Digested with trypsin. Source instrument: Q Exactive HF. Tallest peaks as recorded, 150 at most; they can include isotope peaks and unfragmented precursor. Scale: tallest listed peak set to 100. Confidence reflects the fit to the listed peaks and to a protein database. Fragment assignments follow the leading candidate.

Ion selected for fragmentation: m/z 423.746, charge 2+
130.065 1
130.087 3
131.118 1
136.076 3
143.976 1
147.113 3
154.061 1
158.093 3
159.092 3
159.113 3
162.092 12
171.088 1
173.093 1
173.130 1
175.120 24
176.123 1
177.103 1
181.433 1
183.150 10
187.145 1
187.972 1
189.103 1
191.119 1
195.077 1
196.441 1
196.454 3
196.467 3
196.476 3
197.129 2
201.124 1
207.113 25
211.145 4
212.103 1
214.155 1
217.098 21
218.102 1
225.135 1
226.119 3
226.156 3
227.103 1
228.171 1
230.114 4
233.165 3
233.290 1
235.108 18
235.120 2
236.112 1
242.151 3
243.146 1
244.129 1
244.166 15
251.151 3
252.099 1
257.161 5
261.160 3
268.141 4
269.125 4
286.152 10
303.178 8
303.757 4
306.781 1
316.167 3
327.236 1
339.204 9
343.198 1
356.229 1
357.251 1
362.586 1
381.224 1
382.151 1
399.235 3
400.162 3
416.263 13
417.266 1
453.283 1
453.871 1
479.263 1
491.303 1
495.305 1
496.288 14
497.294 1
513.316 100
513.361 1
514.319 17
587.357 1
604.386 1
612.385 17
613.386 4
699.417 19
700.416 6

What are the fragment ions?
175.12 is y1+, 303.18 is y2+, 416.26 is y3+, 513.32 is y4+, 257.16 is y4++, 612.39 is y5+, 699.42 is y6+, 235.11 is b2+, 158.09 is y1-NH3+, 286.15 is y2-NH3+, 399.24 is y3-NH3+, 495.31 is y4-H2O+, 496.29 is y4-NH3+, 217.10 is b2-H2O+, 316.17 is b3-H2O+, 207.11 is a2+, 183.15 is int PL-CO, 197.13 is int VP, 211.15 is int PL, 214.16 is int LQ-CO, 242.15 is int LQ, 339.20 is int PLQ, 176.12 is y1+ iso1, 218.10 is b2-H2O+ iso1, 236.11 is b2+ iso1, 417.27 is y3+ iso1, 497.29 is y4-NH3+ iso1, 514.32 is y4+ iso1, 613.39 is y5+ iso1, 700.42 is y6+ iso1

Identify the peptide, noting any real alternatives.
  FSVPLQR - 0.99